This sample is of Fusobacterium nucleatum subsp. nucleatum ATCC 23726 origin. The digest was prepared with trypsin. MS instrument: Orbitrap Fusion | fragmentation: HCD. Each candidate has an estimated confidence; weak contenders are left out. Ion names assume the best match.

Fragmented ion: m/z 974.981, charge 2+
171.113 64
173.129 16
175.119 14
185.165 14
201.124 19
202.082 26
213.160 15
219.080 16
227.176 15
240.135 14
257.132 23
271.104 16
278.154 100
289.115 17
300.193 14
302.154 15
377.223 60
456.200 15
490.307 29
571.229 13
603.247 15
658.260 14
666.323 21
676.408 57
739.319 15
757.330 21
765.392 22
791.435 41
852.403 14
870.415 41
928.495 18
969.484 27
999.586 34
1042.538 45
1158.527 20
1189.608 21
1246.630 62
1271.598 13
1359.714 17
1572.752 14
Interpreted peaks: 171.113: b2; 173.129: int(SL-CO); 185.165: int(VI-CO); 201.124: int(SL); 202.082: int(SN); 213.160: int(VI); 219.080: int(MS); 271.104: int(SNS-H2O); 278.154: y2; 289.115: int(SNS); 300.193: int(SVI); 302.154: b3; 377.223: y3; 490.307: y4; 676.408: y6; 791.435: y7; 928.495: y8; 1042.538: y10; 1189.608: y11; 1246.630: y12; 1359.714: y13; 1572.752: b16
Proposed peptides:
#1 VAMSNSLGFGGHN[Deamidated]SVIVMK [very high]
Elemental formula: C84H137N23O26S2 | Share of listed intensity explained: 66% | Organism: Fusobacterium nucleatum